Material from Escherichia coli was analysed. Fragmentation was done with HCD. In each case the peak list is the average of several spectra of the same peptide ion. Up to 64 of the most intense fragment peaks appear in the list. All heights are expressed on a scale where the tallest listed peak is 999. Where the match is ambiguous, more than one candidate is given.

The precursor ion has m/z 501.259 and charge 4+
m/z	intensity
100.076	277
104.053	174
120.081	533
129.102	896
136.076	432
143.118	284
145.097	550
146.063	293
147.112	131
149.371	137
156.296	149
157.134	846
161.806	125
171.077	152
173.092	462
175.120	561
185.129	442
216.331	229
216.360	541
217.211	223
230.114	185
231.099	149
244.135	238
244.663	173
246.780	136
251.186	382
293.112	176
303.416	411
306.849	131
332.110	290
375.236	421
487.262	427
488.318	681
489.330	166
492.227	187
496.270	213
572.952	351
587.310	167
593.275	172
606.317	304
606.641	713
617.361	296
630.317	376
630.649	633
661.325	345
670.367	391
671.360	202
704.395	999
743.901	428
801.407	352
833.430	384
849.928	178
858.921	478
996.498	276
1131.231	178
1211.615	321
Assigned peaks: 120.081 imm(F); 136.076 imm(Y); 145.097 int AT-CO; 157.134 a_2; 173.092 int AT; 175.120 y_1; 185.129 b_2; 244.663 y_4^2; 293.112 int YE; 332.110 int TDD; 375.236 y_3; 488.318 y_4; 489.330 y_4 isotope; 496.270 y_12^3; 572.952 y_14^3; 606.317 y_10^2; 606.641 y_15^3; 617.361 y_5; 630.317 y_16^3; 630.649 y_16^3 isotope; 670.367 y_11^2; 704.395 y_6; 743.901 y_12^2; 801.407 y_13^2; 833.430 y_7; 849.928 y_14-H2O^2; 858.921 y_14^2; 996.498 y_8; 1211.615 y_10
Best hit: LATDDFKSKYESELSLR
Estimated probability: 0.99
Stretches of unproven order: S8-K9, S15-L16